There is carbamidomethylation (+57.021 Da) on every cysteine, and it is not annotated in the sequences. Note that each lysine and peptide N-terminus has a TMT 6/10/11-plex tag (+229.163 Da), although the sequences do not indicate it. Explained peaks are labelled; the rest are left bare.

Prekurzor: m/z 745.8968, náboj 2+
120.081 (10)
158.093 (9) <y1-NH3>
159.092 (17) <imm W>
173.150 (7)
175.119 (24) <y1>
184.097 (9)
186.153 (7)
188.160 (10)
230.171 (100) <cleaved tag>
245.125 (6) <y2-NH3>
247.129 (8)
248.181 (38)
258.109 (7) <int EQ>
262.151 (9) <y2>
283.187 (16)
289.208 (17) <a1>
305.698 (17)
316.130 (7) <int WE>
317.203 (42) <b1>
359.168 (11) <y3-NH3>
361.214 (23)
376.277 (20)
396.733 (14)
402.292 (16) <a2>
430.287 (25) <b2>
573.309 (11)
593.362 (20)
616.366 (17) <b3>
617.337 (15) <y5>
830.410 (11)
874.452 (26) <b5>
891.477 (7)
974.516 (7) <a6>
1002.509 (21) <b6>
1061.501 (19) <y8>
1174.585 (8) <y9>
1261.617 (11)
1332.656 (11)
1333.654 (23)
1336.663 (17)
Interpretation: SIWEEQINSR (prob. 0.99)
Calculated monoisotopic mass: 1489.7728 Da
Precursor error: +4.2 ppm
Cleavages seen: 7 of 9
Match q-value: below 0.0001
Protein match: DnaJ homolog subfamily C member 10 (Dnajc10, Q9DC23)
Position in protein: 757-766
Measured neutral mass: 1489.779 Da

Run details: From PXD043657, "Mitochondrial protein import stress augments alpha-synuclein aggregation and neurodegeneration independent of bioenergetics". The sample is from Mus musculus. Conditions of this sample: material: spinal cord, Triton X-100 insoluble fraction; extract: 0.5% Triton X-100 insoluble fraction. enzyme=trypsin. The measurements were made on Orbitrap Fusion Lumos.